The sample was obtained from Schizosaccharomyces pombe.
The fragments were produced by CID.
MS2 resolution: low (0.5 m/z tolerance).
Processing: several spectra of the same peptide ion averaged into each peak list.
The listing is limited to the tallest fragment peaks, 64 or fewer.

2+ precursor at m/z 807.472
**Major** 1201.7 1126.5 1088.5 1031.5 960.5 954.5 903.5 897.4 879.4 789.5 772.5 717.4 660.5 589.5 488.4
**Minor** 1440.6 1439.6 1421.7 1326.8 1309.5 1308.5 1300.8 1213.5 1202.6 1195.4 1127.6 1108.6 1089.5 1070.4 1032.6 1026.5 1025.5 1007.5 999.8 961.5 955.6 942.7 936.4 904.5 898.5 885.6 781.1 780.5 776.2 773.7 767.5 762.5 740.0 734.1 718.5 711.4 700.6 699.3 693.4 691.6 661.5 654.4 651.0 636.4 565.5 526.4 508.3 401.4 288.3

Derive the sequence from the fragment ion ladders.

With m/z 807.472 and charge 2+, the precursor has a neutral mass of 1612.929 Da.

The y ladder begins at 19.018 (water plus a proton) and is read from the C-terminus:
y2 288.3: +269.3 = a gap that could be L/I + R
y3 401.4: +113.1 = L/I
y4 488.4: +87.0 = S
y5 589.5: +101.1 = T
y6 660.5: +71.0 = A
y7 717.4: +56.9 = G
y8 903.5: +186.1 = W
y9 960.5: +57.0 = G
y10 1031.5: +71.0 = A
y11 1088.5: +57.0 = G
y12 1201.7: +113.2 = L/I
y13 1300.8: +99.1 = V
Last y ion to whole peptide (MH+): 313.1 = a stretch of undetermined residues

The b ions, taken from the N-terminus, build up from a proton (1.007):
b? 526.4: +525.4 = a stretch of undetermined residues
b? 654.4: +128.0 = a gap that could be K/Q, or A + G
b? 711.4: +57.0 = G
b? 897.4: +186.0 = W
b? 954.5: +57.1 = G
b? 1025.5: +71.0 = A
b? 1126.5: +101.0 = T
b? 1213.5: +87.0 = S
b? 1326.8: +113.3 = L/I
Interval from the last b ion to the full peptide (MH+ less H2O): 269.1 = a gap that could be L/I + R

So far the sequence reads [313.1 Da]VLGAGWGATSL[269.3 Da], with masses in place of the unread parts. L is written for L/I.

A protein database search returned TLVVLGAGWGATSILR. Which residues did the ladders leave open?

The gap of 313.1 is TLV, calculated 313.200.
The gap of 269.3 is LR, calculated 269.185.
Whole peptide: calculated 1612.930 Da, measured 1612.929.

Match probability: 0.99
Ion assignments:
  288.3 y_2
  401.4 y_3
  488.4 y_4
  508.3 b_5-18
  526.4 b_5
  589.5 y_5
  636.4 b_7-18
  651.0 y_13^2
  654.4 b_7
  660.5 y_6
  661.5 y_6 isotope
  693.4 b_8-18
  699.3 y_7-18
  700.6 y_14^2
  711.4 b_8
  717.4 y_7
  718.5 y_7 isotope
  879.4 b_9-18
  885.6 y_8-18
  897.4 b_9
  898.5 b_9 isotope
  903.5 y_8
  904.5 y_8 isotope
  936.4 b_10-18
  954.5 b_10
  955.6 b_10 isotope
  960.5 y_9
  961.5 y_9 isotope
  1007.5 b_11-18
  1025.5 b_11
  1026.5 b_11 isotope
  1031.5 y_10
  1032.6 y_10 isotope
  1088.5 y_11
  1089.5 y_11 isotope
  1108.6 b_12-18
  1126.5 b_12
  1127.6 b_12 isotope
  1201.7 y_12
  1202.6 y_12 isotope
  1213.5 b_13
  1300.8 y_13
  1326.8 b_14
  1421.7 b_15-18